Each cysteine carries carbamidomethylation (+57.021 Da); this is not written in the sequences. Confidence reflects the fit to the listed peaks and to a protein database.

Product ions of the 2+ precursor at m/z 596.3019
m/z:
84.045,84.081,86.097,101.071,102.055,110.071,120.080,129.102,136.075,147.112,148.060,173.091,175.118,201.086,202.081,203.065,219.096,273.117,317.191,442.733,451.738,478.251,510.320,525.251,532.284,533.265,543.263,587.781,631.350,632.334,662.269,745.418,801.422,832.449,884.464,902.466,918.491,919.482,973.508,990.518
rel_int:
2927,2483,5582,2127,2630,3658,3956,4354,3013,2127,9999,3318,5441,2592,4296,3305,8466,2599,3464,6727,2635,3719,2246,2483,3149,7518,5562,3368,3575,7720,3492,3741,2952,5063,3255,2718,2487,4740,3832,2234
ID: KGTPFAAQTAAE, probability 85%; or anything else, probability 15%
Modified residues: none
Chemical formula: C52H82N14O18
Theoretical neutral mass: 1190.5932 Da
Error: -3.3 ppm
Explained intensity: 38%
Bonds covered: 4 of 11
Termini: one end was not made by the enzyme
Residues whose order the peaks leave open: K1-Q8
Peak labels: 84.045 (Imm-E-H2O), 84.081 (Imm-K-NH3), 101.071 (Imm-Q), 102.055 (Imm-E), 120.080 (Imm-F), 148.060 (y1), 201.086 (y2-H2O), 219.096 (y2), 442.733 (b9-H2O²⁺), 451.738 (b9²⁺), 478.251 (b10-H2O²⁺), 801.422 (b8), 884.464 (b9-H2O), 902.466 (b9), 973.508 (b10)

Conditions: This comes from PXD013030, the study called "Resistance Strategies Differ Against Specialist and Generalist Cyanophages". Sample conditions: organism: Synechococcus; treatment: cyanophage infection. The digesting enzyme was trypsin. The mass spectrometer used was Q Exactive, with HCD as the fragmentation method.